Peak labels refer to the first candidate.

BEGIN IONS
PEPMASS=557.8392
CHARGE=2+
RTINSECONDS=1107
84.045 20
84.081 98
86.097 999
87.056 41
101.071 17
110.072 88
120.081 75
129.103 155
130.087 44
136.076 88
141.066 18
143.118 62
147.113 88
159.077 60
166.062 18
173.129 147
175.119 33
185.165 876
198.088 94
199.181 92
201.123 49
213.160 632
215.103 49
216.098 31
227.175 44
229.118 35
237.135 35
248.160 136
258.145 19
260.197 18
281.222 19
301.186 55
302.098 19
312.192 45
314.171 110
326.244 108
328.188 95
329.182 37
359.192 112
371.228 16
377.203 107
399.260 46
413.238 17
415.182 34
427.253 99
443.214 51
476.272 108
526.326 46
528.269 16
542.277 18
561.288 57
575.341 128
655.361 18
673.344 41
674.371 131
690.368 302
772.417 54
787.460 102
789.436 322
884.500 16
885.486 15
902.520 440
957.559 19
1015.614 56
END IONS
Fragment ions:
147.11  y1 +K
248.16  y2 +T
377.20  y3 +E
476.27  y4 +V
575.34  y5 +V
690.37  y6 +D
789.44  y7 +V
902.52  y8 +L
1015.61  y9 +L
213.16  b2 +VL
326.24  b3 +L
129.10  y1-H2O
130.09  y1-NH3
359.19  y3-H2O
673.34  y6-NH3
772.42  y7-NH3
885.49  y8-NH3
185.17  a2
199.18  internal LL-CO
201.12  internal VE-CO
215.10  internal VD
227.18  internal LL
229.12  internal VE
314.17  internal VDV
328.19  internal LVD
413.24  internal VDVV
427.25  internal LVDV
443.21  internal DVVE
84.05  E-H2O immonium
84.08  K-NH3 immonium
86.10  L/I immonium
Putative peptide: VLLVDVVETK (prob. 0.99)
PTMs: none
Calculated monoisotopic mass: 1113.6645 Da
Error: -0.6 ppm
Order not shown by the fragments: none

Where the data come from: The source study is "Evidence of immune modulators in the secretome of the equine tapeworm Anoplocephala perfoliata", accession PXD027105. Adult equine tapeworms were maintained in vitro and their secretome was fractionated by size exclusion chromatography into extracellular vesicles (EVs) and EV-depleted excretory-secretory products (ESP). Proteomics profiled whole EVs, trypsin-shaved EV surface proteins and EV-depleted ESP to identify putative immune modulators, searched against a new de novo transcriptome. Culture supernatant (DMEM, 39 °C, 5 h) centrifuged, filtered, concentrated, SEC-purified into EVs and EV-depleted ESP; EV surface shaved with trypsin (gel-free); EVs/ESP run on 1D SDS-PAGE, gel slices in-gel digested; nanoLC-MS/MS on Q Exactive HF. Sample conditions: organism: Anoplocephala perfoliata; material: excretory-secretory products (culture supernatant of adult worms); medium: supplemented DMEM; time: 5 h in vitro maintenance. The digesting enzyme was trypsin. MS used: Q Exactive HF.